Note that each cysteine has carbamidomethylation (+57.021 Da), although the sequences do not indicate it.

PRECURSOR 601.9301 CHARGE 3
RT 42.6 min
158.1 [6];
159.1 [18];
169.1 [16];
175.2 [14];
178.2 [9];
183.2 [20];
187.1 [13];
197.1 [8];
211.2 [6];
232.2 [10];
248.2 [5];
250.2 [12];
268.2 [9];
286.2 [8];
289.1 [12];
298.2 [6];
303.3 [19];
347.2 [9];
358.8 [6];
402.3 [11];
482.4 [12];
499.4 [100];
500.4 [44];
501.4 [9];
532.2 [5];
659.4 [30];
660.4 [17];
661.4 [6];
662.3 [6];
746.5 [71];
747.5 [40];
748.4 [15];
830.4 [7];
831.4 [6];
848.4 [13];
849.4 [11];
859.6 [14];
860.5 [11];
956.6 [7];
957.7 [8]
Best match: DACQGDSGGPLSCPVAGR (confident, 99%)
Modified residues: only the fixed ones; Calculated mass: 1802.7676 Da
Ion assignments: y1-17 = 158.1, a2 = 159.1, b2-18 = 169.1, y1 = 175.2, b2 = 187.1, y2 = 232.2, y5^2 = 250.2, y3-17 = 286.2, y3 = 303.3, b3 = 347.2, y4 = 402.3, y5-17 = 482.4, y5 = 499.4, y5 isotope = 500.4, b5 = 532.2, y6 = 659.4, y7 = 746.5, y7 isotope = 747.5, b9-18 = 830.4, b9 = 848.4, y8 = 859.6, y9 = 956.6

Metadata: Digestion: trypsin. Ions fragmented via HCD. Fragment m/z values are accurate only to about 0.5.